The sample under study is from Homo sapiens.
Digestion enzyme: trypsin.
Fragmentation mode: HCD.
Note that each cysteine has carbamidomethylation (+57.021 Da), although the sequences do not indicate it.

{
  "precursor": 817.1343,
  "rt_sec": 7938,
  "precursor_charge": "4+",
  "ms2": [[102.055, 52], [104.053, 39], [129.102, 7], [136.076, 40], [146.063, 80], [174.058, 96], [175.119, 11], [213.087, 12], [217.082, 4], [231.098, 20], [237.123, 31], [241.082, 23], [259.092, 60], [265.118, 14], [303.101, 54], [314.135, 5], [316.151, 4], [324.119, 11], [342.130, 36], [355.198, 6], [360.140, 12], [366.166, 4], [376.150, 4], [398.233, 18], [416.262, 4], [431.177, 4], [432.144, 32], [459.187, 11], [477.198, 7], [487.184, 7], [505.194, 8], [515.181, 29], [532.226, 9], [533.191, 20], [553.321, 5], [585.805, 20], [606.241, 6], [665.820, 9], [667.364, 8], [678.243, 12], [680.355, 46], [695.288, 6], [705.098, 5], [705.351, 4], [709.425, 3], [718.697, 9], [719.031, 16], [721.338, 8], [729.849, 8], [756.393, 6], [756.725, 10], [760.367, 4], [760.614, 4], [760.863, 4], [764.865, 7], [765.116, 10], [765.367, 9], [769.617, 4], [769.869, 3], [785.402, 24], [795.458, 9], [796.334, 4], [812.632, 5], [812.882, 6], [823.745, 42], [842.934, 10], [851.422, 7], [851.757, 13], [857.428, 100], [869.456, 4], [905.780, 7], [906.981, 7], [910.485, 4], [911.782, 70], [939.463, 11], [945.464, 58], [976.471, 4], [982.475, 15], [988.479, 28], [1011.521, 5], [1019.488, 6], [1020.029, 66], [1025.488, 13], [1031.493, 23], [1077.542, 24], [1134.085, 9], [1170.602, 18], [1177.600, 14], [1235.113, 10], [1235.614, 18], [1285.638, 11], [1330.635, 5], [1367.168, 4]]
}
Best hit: (ac)-MEETYTDSLDPEKLLQCPYDKNHQIR
P(correct): 0.99
Calculated mass: 3264.5067 Da
Share of listed intensity explained: 88%
Bond coverage: 21 of 25
Species: Homo sapiens
Measured neutral mass: 3264.508 Da
Stretches of unproven order: P11-E12, P18-Y19, Q24-I25
Interpreted peaks: 102.055 [imm. E], 104.053 [imm. M], 136.076 [imm. Y], 146.063 [a(1)], 174.058 [b(1)], 175.119 [y(1)], 213.087 [int. DP], 217.082 [int. TD], 231.098 [int. ET], 237.123 [int. TY-CO], 241.082 [int. EE-H2O], 259.092 [int. EE], 265.118 [int. TY], 303.101 [b(2)], 316.151 [int. DSL], 324.119 [int. DPE-H2O], 342.130 [int. DPE], 355.198 [int. PEK], 360.140 [int. EET], 366.166 [int. TYT], 376.150 [int. PYD], 398.233 [y(6)(2+)], 416.262 [y(3)], 431.177 [int. DSLD], 432.144 [b(3)], 505.194 [a(4)], 515.181 [b(4)-H2O], 533.191 [b(4)], 553.321 [y(4)], 585.805 [y(9)(2+)], 665.820 [y(10)(2+)], 667.364 [y(5)], 678.243 [b(5)-H2O], 680.355 [y(16)(3+)], 709.425 [int. PEKLLQ], 718.697 [y(17)(3+)], 719.031 [y(17)(3+)+i], 721.338 [y(11)-NH3(2+)], 729.849 [y(11)(2+)], 756.393 [y(18)(3+)], 756.725 [y(18)(3+)+i], 785.402 [y(19)(3+)], 795.458 [y(6)], 812.632 [parent-H2O(4+)], 812.882 [parent-NH3(4+)], 823.745 [y(20)(3+)], 842.934 [y(13)(2+)], 857.428 [y(21)(3+)], 906.981 [y(14)(2+)], 910.485 [y(7)], 911.782 [y(22)(3+)], 945.464 [y(23)(3+)], 988.479 [y(24)(3+)], 1011.521 [y(16)-NH3(2+)], 1020.029 [y(16)(2+)], 1031.493 [y(25)(3+)], 1077.542 [y(17)(2+)], 1134.085 [y(18)(2+)], 1170.602 [y(9)], 1177.600 [y(19)(2+)], 1235.113 [y(20)(2+)], 1235.614 [y(20)(2+)+i], 1285.638 [y(21)(2+)], 1330.635 [y(10)], 1367.168 [y(22)(2+)]